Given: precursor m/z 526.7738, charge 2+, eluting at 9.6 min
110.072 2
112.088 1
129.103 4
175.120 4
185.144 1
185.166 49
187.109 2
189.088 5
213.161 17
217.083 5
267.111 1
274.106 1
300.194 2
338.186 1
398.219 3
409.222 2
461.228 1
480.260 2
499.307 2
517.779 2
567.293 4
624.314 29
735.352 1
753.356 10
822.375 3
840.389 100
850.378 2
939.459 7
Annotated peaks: 175.120 = y1; 338.186 = y2; 409.222 = y3; 480.260 = y4; 567.293 = y5; 624.314 = y6; 753.356 = y7; 840.389 = y8; 939.459 = y9; 213.161 = b2; 300.194 = b3; 735.352 = y7-H2O; 822.375 = y8-H2O; 461.228 = y9-H2O++; 185.166 = a2; 187.109 = int VS; 189.088 = int SE-CO; 217.083 = int SE; 274.106 = int SEG; 112.088 = Imm-R-NH3
Assignment: LVSEGSAAYR - 99%
Modifications: none
Calculated monoisotopic mass: 1051.5298 Da
Explained intensity: 94%
From protein: Indole-3-glycerol phosphate synthase (trpC, A0A8S0WGQ3)
Measured neutral mass: 1051.533 Da

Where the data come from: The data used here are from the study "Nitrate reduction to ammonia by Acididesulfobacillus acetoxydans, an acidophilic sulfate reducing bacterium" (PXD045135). Sampled organism(s): Acididesulfobacillus acetoxydans. Experimental condition: strain: DSM 29876; material: cells; medium: anoxic basal medium with glycerol and yeast extract; time: mid-exponential phase; treatment: sulfate as electron acceptor (20 mM sulfate). Peptides were produced with trypsin as the protease. Recorded with HCD fragmentation (instrument: Orbitrap Exploris 480).